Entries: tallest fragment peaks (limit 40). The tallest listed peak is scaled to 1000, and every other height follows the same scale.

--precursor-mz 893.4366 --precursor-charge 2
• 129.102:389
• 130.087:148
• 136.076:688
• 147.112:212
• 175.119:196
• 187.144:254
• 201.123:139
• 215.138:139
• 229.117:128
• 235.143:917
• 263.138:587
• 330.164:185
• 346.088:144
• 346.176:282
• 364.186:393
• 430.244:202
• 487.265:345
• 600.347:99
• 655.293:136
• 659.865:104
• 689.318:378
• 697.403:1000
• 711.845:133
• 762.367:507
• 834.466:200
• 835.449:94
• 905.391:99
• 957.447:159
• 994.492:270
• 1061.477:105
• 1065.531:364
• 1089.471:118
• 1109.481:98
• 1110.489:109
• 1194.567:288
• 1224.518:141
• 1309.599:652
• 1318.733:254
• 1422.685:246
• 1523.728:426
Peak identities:
- 147.11: y1
- 430.24: y3
- 487.27: y4
- 600.35: y5
- 697.40: y6
- 834.47: y7
- 994.49: y8
- 1065.53: y9
- 1194.57: y10
- 1309.60: y11
- 1422.69: y12
- 711.85: y12²⁺
- 1523.73: y13
- 762.37: y13²⁺
- 263.14: b2
- 364.19: b3
- 1089.47: b9
- 129.10: y1-H2O
- 130.09: y1-NH3
- 346.18: b3-H2O
- 235.14: a2
- 1061.48: a9
- 187.14: int TL-CO
- 201.12: int VT
- 215.14: int TL
- 229.12: int LD
- 330.16: int TLD
- 136.08: imm. Y
Ranked matches:
- YVTLDEAC(+57.02)HPLGPWK (confident, 99%)
Modifications: carbamidomethylation on C8
Theoretical neutral mass: 1784.8556 Da
Backbone bonds with an ion: 12 of 14
Taxon: Nasonia vitripennis
Observed mass: 1784.859 Da
Order not shown by the fragments: Y1-V2, P13-W14
Probable co-eluting peptide: VGETFHASQPSITVDGFTDPSNSER/3 at m/z 893.42, with y1 175.12, y6 689.32, y8 905.39, b9 957.45, y10 1109.48, y11 1224.52

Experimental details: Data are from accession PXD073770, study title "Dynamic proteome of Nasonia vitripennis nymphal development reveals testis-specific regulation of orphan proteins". This one is from Nasonia vitripennis. The protein sample was treated with trypsin for digestion. Spectra were acquired on Q Exactive HF.